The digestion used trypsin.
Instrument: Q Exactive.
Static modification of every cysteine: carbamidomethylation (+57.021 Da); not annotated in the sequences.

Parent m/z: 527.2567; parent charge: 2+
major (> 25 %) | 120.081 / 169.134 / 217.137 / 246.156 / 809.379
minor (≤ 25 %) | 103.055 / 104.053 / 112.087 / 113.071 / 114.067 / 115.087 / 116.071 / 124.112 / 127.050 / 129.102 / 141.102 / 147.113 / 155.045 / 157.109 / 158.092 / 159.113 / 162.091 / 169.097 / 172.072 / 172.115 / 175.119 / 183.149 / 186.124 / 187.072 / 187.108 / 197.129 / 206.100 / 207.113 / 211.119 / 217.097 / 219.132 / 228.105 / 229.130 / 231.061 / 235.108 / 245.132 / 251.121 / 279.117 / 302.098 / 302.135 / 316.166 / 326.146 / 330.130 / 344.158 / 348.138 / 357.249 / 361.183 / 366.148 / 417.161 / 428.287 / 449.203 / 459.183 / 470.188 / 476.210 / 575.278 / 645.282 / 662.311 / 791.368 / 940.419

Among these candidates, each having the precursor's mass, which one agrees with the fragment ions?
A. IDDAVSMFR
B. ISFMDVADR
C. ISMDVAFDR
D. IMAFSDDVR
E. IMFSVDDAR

Candidate E, IMFSVDDAR. Matches among the b and y ions: 2 for A, 4 for B, 2 for C, 5 for D and 9 for E.

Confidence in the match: near certain, 99%
Fragment ions: 104.053 is imm. M, 112.087 is imm. R-NH3, 120.081 is imm. F, 157.109 is y1-H2O, 158.092 is y1-NH3, 159.113 is internal SV-CO, 169.097 is internal SV-H2O, 175.119 is y1, 187.072 is internal DA, 187.108 is internal SV, 207.113 is internal FS-CO, 217.097 is internal FS-H2O, 217.137 is a2, 229.130 is y2-NH3, 231.061 is internal DD, 235.108 is internal FS, 245.132 is b2, 246.156 is y2, 251.121 is internal MF-CO, 279.117 is internal MF, 302.098 is internal DDA, 302.135 is internal SVD, 330.130 is internal VDD, 344.158 is y3-NH3, 348.138 is internal MFS-H2O, 361.183 is y3, 366.148 is internal MFS, 417.161 is internal SVDD, 449.203 is internal FSVD, 459.183 is y4-NH3, 476.210 is y4, 575.278 is y5, 645.282 is y6-NH3, 662.311 is y6, 791.368 is y7-H2O, 809.379 is y7, 940.419 is y8